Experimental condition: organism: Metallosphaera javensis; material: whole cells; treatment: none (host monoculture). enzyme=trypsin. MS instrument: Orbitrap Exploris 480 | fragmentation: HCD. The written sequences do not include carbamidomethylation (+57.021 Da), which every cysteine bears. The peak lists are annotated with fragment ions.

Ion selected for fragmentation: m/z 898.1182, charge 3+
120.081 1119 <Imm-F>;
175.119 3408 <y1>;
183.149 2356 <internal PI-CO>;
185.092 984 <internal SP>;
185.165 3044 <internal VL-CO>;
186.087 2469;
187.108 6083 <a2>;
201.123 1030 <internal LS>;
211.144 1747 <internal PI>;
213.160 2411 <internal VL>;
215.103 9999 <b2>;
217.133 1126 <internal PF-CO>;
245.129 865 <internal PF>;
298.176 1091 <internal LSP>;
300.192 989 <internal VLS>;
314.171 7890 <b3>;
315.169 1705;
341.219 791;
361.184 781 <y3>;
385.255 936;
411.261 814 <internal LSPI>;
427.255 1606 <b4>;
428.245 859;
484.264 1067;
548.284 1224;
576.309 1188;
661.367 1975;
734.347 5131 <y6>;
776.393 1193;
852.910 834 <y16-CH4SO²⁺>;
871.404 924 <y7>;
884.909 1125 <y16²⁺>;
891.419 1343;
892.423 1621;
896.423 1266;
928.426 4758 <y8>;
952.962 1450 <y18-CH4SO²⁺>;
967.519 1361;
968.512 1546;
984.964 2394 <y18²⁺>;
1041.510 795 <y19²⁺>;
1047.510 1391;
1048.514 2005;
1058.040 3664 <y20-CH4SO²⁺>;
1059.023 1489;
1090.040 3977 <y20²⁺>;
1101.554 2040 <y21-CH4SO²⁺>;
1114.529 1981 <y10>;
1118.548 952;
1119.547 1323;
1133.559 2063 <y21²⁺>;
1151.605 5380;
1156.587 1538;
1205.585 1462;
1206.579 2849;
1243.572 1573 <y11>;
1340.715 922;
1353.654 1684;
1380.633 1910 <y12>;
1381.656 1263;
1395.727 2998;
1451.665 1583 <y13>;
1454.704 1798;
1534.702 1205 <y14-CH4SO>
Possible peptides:
  DVVLSPILSGIM(ox)AHESVGHPFEADR (prob. 99%)
Modified residues: oxidation on M12
Formula: C118H186N32O38S
Mass error: +0.0 ppm
Observed mass: 2691.333 Da